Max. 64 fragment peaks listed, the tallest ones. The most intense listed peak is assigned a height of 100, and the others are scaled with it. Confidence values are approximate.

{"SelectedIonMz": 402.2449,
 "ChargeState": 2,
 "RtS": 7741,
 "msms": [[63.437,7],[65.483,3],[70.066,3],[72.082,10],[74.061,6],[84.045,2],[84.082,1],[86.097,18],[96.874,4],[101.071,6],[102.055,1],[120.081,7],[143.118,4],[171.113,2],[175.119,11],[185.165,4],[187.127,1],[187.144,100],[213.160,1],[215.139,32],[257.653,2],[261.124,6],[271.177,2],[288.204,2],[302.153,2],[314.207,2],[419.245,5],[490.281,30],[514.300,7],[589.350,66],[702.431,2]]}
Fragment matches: 175.119 is y1; 288.204 is y2; 419.245 is y3; 490.281 is y4; 589.350 is y5; 702.431 is y6; 215.139 is b2; 314.207 is b3; 271.177 is y2-NH3; 74.061 is a1; 187.144 is a2; 143.118 is internal-VA-CO; 171.113 is internal-VA; 185.165 is internal-LV-CO; 213.160 is internal-LV; 302.153 is internal-VAM; 72.082 is V immonium; 86.097 is L/I immonium
Proposed sequence: TLVAMLR (0.99)
Modifications: none; Monoisotopic mass: 802.4735 Da; Precursor mass error: +2.2 ppm; Matched intensity: 86%; Backbone bonds with an ion: 6 of 6; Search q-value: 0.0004; Measured neutral mass: 802.475 Da; Residues the ladder does not order: none

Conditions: Conditions of this sample: organism: Synechococcus; treatment: cyanophage infection. The enzyme used for digestion was trypsin. Instrument: Q Exactive, HCD.